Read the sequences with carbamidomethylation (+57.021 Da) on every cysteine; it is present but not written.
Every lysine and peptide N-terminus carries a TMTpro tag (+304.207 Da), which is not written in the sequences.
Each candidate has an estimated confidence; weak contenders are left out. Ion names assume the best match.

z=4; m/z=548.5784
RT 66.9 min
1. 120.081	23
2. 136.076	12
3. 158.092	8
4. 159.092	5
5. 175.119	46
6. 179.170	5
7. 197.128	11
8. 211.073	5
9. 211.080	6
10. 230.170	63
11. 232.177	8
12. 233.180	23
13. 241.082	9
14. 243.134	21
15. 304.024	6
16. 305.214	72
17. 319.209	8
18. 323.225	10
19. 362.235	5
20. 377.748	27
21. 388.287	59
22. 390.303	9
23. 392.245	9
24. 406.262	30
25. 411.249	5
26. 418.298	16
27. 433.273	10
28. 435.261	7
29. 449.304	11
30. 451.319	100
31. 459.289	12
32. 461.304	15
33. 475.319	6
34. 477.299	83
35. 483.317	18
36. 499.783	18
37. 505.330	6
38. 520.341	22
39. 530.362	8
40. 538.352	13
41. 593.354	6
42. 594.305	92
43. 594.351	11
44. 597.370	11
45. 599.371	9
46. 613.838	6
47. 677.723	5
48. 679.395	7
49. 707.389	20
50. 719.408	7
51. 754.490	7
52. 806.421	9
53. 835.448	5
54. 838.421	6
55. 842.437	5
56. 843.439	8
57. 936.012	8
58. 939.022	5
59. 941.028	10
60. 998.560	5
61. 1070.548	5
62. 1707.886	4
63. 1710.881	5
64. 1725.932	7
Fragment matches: 175.12 [y1 +R] | 754.49 [y3 +FK] | 377.75 [y3^2] | 435.26 [y4^2 +D] | 998.56 [y5 +E] | 499.78 [y5^2] | 613.84 [y7^2 +ID] | 418.30 [b1 +L] | 483.32 [b3^2 +KD] | 597.37 [b5^2 +ID] | 719.41 [b7^2 +ED] | 158.09 [y1-17] | 390.30 [a1] | 120.08 [Imm-F] | 305.21 [tag ion]
First choice: LKDIDEDFKR
Conf.: 99%
Mods: only the fixed ones
Chemical formula: C80[13C]21H166N18[15N]6O28
Calculated mass: 2190.2830 Da
Mass error: +0.7 ppm
Matched intensity: 26%
Bonds covered: 6 of 9
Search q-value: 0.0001
Neutral mass: 2190.284 Da

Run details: Derived from Rattus norvegicus. Protein cleavage by trypsin. Instrument used: Q Exactive HF. Fragmentation used: HCD.